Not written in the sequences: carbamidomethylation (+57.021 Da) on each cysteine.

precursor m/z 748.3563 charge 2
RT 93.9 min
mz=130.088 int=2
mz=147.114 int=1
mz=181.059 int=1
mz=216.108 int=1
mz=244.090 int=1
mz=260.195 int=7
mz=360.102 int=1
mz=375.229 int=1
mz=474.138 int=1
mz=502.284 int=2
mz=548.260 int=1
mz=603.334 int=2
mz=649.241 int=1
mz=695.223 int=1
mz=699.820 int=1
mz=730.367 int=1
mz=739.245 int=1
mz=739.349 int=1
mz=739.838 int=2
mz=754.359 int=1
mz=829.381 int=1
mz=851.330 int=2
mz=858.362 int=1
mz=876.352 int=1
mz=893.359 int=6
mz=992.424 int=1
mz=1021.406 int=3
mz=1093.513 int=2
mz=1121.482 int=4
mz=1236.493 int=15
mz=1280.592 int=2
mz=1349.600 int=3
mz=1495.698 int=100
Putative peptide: SQYNREDVEDLK (prob. 99%)
Theoretical neutral mass: 1494.6951 Da | Intensity explained: 86% | Measured neutral mass: 1494.698 Da
Peak identities: 130.088 y1-NH3; 147.114 y1; 260.195 y2; 375.229 y3; 603.334 y5; 739.349 parent-H2O++; 739.838 parent-NH3++; 829.381 y7-H2O; 876.352 b7-NH3; 893.359 b7; 992.424 b8; 1121.482 b9; 1236.493 b10; 1280.592 y10; 1349.600 b11; 1495.698 parent

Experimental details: The sample: organism: Physcomitrella patens. Digested with trypsin. Instrument of acquisition: TripleTOF 5600.